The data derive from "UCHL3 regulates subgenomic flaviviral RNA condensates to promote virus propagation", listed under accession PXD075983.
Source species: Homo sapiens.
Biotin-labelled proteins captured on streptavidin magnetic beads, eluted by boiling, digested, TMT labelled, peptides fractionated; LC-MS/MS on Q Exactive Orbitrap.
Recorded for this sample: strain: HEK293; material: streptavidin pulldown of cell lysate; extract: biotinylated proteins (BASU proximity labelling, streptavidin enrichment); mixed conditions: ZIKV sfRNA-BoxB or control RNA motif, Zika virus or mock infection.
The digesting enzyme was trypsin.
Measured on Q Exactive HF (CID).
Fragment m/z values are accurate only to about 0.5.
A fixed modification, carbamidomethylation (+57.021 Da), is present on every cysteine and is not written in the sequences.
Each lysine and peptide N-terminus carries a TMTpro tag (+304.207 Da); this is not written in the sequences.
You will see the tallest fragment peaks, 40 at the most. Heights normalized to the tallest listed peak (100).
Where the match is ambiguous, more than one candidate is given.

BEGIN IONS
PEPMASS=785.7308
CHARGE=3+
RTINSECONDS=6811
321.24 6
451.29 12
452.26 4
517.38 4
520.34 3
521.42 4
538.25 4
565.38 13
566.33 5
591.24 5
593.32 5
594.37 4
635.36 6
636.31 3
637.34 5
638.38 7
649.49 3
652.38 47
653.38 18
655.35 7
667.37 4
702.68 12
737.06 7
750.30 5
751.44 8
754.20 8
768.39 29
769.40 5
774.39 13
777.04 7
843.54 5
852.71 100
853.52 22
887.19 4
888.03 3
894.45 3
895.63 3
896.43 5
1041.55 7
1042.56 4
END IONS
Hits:
1) LVFDDFCDSSNVSNK, 0.99
Formula: C90[13C]14H161N21[15N]4O34S
Calculated mass: 2354.1710 Da
Share of listed intensity explained: 59%
Cleavages seen: 9 of 14
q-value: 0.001
From protein: ORC ubiquitin ligase 1 (OBI1, Q5W0B1)
Precursor neutral mass: 2354.171 Da
Order taken from the database: L1-V2, F3-D5, C7-D8, S10-N11
Fragment assignments: {"y1+": 451.29, "y1+ M+1": 452.26, "b2+": 517.38, "y7++": 520.34, "y2+": 565.38, "y2+ M+1": 566.33, "y3-NH3+": 635.36, "y3-NH3+ M+1": 636.31, "y3+": 652.38, "y3+ M+1": 653.38, "b9++": 702.68, "y4+": 751.44, "b12++": 852.71, "b5+": 894.45, "b6+": 1041.55, "b6+ M+1": 1042.56}